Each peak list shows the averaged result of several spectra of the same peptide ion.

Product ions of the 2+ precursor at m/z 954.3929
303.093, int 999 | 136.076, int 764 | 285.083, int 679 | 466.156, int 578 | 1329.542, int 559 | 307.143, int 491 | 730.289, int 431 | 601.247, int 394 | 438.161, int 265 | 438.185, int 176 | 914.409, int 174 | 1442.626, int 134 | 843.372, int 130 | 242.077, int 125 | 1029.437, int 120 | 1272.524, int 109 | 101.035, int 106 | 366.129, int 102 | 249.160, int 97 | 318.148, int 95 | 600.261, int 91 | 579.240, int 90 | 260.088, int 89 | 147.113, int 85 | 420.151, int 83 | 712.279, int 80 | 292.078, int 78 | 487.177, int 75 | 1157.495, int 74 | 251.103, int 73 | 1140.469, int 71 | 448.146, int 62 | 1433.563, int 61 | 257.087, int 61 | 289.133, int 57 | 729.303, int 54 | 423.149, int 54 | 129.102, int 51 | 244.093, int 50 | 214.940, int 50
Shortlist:
  (+43.01)-GSDYIGDQDAIEYMC(+57.02)K	99%
Molecular formula: C79H118N20O31S2 | Theoretical neutral mass: 1906.7713 Da | From protein: Succinate dehydrogenase flavoprotein subunit (sdhA, P0AC41) | Residues: 75-90 | Residues the ladder does not order: S2-D3
Fragment matches:
- b1, 101.035
- y1-H2O, 129.102
- Imm-Y, 136.076
- y1, 147.113
- int DQ, 244.093
- b3-H2O, 285.083
- y2-H2O, 289.133
- int MC(+57.02), 292.078
- b3, 303.093
- y2, 307.143
- int SDY, 366.129
- a4, 438.161
- y3, 438.185
- b4-H2O, 448.146
- b4, 466.156
- b5, 579.240
- y4, 601.247
- y5-H2O, 712.279
- y5, 730.289
- y6, 843.372
- y7, 914.409
- y8, 1029.437
- y9-NH3, 1140.469
- y9, 1157.495
- y10, 1272.524
- y11, 1329.542
- y12, 1442.626

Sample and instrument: The sample originates from Escherichia coli. Fragmentation type: HCD.